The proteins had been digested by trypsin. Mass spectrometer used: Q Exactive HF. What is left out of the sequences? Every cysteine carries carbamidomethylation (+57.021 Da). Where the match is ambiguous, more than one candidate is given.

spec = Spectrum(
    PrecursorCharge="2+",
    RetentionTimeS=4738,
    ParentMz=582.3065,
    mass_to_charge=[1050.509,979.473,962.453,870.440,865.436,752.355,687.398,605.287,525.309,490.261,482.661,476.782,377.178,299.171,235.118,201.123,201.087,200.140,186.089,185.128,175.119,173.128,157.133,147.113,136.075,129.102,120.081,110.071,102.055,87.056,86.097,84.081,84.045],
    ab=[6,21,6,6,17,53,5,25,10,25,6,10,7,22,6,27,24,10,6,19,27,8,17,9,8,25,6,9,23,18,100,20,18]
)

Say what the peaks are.
86.10  L/I immonium
752.36  y6
201.12  internal IS
175.12  y1
490.26  y4
605.29  y5
299.17  b3
979.47  y8
185.13  b2
87.06  N immonium
157.13  a2
865.44  y7
173.13  internal IS-CO
377.18  y3
186.09  internal AN
120.08  F immonium
1050.51  y9
962.45  y8-NH3

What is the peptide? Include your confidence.
LANLFDISDR
Confidence: high

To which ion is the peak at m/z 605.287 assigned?
m/z 605.287 corresponds to y5, i.e. the last 5 residues (DISDR), charge 1+.

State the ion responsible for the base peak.
That's L/I immonium at m/z 86.097, in other words the immonium ion of leucine or isoleucine.